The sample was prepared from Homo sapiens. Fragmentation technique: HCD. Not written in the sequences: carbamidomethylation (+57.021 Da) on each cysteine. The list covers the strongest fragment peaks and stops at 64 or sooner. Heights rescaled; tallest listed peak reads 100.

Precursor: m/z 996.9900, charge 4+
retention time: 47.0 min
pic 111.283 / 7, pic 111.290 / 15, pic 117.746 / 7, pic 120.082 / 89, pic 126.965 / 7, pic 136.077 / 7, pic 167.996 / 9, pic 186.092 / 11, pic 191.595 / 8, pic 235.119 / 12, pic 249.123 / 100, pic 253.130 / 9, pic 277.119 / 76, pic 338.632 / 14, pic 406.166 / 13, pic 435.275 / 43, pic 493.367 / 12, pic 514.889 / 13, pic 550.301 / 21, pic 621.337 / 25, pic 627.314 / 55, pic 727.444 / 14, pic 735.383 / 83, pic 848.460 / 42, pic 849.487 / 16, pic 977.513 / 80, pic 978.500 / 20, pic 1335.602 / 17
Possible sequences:
1. TQASIEIDSLYEGIDFYTSITRARFEELNADLFR isolated at M+1 [speculative]
2. TQ[Deamidated]ASIEIDSLYEGIDFYTSITRARFEELNADLFR [speculative]
Explained peaks under the best match: 435.275 -> y3, 550.301 -> y4, 621.337 -> y5, 735.383 -> y6, 848.460 -> y7, 977.513 -> y8, 627.314 -> y10^2+, 249.123 -> internal-FE-CO, 277.119 -> internal-FE, 406.166 -> internal-FEE, 120.082 -> imm. F, 136.077 -> imm. Y